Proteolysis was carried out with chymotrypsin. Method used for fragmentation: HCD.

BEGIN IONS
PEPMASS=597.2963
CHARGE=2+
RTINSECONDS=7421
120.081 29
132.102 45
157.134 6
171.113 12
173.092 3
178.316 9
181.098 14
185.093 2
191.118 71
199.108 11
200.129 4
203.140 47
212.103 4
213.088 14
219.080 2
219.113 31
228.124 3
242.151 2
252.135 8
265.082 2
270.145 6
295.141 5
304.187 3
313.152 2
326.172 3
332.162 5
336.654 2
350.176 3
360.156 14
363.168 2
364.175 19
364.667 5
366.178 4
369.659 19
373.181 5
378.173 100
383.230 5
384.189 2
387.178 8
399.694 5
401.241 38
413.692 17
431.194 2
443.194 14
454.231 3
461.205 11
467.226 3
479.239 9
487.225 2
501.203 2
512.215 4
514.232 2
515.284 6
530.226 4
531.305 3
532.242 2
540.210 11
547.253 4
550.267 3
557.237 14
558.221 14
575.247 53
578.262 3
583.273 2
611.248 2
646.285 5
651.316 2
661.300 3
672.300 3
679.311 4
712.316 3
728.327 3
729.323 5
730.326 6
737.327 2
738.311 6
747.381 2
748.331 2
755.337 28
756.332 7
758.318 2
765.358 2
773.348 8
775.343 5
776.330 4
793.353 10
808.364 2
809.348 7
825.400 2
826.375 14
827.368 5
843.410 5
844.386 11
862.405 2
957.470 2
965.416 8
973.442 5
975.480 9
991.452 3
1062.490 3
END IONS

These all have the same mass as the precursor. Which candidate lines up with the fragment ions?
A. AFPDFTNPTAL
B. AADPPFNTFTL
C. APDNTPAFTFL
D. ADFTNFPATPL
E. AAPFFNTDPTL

AFPDFTNPTAL, choice A. Matching the b and y ions to the spectrum gives 13 for A, 2 for B, 2 for C, 4 for D and 2 for E.

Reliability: 99%
Fragment matches:
y1: 132.102
y2: 203.140
y3: 304.187
y4: 401.241
y5: 515.284
y9: 975.480
b2: 219.113
b4: 431.194
b5: 578.262
b6: 679.311
b7: 793.353
b9: 991.452
b10: 1062.490
y4-H2O: 383.230
y9-H2O: 957.470
b6-H2O: 661.300
b7-H2O: 775.343
b7-NH3: 776.330
b9-H2O: 973.442
a2: 191.118
a5: 550.267
a6: 651.316
a7: 765.358
int. PTA-H2O: 252.135
int. PTA: 270.145
int. TNP-H2O: 295.141
int. TNP: 313.152
int. FPD: 360.156
int. FTN: 363.168
int. NPTA: 384.189
int. PDFT: 461.205
int. PDFTN: 575.247
int. PDFTNP: 672.300
imm. F: 120.081